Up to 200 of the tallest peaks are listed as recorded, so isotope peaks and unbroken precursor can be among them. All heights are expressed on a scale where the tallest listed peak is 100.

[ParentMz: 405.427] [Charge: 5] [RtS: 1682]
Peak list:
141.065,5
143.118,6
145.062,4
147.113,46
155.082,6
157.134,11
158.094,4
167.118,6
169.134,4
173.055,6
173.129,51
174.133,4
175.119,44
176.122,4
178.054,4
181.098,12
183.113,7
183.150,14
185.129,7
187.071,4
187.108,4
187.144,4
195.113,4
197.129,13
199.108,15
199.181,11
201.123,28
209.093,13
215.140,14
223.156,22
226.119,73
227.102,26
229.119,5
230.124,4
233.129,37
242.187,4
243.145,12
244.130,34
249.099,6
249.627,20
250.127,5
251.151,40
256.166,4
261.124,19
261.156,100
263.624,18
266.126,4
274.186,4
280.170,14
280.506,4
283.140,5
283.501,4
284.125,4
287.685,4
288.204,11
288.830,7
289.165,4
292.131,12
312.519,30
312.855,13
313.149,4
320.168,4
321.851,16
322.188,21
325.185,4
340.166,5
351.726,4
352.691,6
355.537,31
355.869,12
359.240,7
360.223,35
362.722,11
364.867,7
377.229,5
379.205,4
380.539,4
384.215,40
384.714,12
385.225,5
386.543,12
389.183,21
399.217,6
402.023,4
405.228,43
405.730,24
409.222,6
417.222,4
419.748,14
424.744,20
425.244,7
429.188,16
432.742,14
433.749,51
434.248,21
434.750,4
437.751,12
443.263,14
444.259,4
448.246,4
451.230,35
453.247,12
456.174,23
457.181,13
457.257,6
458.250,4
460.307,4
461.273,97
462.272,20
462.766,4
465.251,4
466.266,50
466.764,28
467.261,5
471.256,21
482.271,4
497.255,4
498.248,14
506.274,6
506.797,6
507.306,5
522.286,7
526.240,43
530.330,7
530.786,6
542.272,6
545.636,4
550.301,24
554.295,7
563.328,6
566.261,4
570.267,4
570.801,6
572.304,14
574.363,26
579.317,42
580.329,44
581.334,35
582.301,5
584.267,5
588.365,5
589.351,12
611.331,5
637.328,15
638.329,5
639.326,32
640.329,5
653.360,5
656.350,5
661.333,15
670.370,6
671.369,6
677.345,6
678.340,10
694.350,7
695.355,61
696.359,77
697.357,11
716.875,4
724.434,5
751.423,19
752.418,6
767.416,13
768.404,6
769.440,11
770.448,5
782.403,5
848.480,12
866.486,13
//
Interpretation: PYQHIKVPEGGDKITVNK
Chance of being right: 99%
PTMs: none; Molecular formula: C91H147N25O27; Intensity explained: 54%; Precursor neutral mass: 2022.099 Da; Order not fixed by the main ion series: P1-Y2, G11-D12
Fragment matches: 145.062 internal-GD-28, 147.113 y1, 169.134 internal-VP-28, 173.055 internal-GD, 173.129 internal-TV-28, 174.133 internal-TV-28+i, 183.113 internal-TV-18, 187.071 internal-EG, 187.144 internal-IT-28, 197.129 internal-VP, 199.108 internal-PE-28, 201.123 internal-TV, 209.093 internal-PE-18, 215.140 internal-IT, 223.156 internal-HI-28, 227.102 internal-PE, 233.129 a2, 242.187 internal-IK, 243.145 y2-18, 244.130 y2-17, 251.151 internal-HI, 261.124 b2, 261.156 y2, 263.624 b4^2, 266.126 internal-QH, 284.125 internal-PEG, 287.685 y5^2, 292.131 internal-YQ, 320.168 b5^2, 321.851 b8^3, 351.726 y6^2, 360.223 y3, 364.867 b9^3, 384.215 b6^2, 384.714 b6^2+i, 386.543 y11^3, 389.183 b3, 402.023 parent-17^5, 424.744 b7-18^2, 425.244 b7-18^2+i, 429.188 internal-YQH, 433.749 b7^2, 434.248 b7^2+i, 434.750 b7^2+2i, 437.751 y8^2, 443.263 y4-18, 456.174 internal-PEGGD, 457.181 internal-PEGGD+i, 457.257 y9-18^2, 461.273 y4, 462.272 y4+i, 466.266 y9^2, 466.764 y9^2+i, 467.261 y9^2+2i, 482.271 b8^2, 498.248 a4, 507.306 internal-QHIK, 526.240 b4, 530.786 y10^2, 542.272 internal-YQHI, 570.801 y11-17^2, 574.363 y5, 579.317 y11^2, 584.267 internal-PEGGDK, 611.331 a5, 639.326 b5, 640.329 b5+i, 661.333 b12^2, 716.875 b13-17^2, 767.416 b6, 848.480 b7-18, 866.486 b7

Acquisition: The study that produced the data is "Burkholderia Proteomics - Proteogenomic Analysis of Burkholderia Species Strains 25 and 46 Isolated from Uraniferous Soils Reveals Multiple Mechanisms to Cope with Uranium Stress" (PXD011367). Source organism: Burkholderia sp. H5.7(2011). Digestion was done with trypsin. Measurements were performed with Q Exactive as the instrument.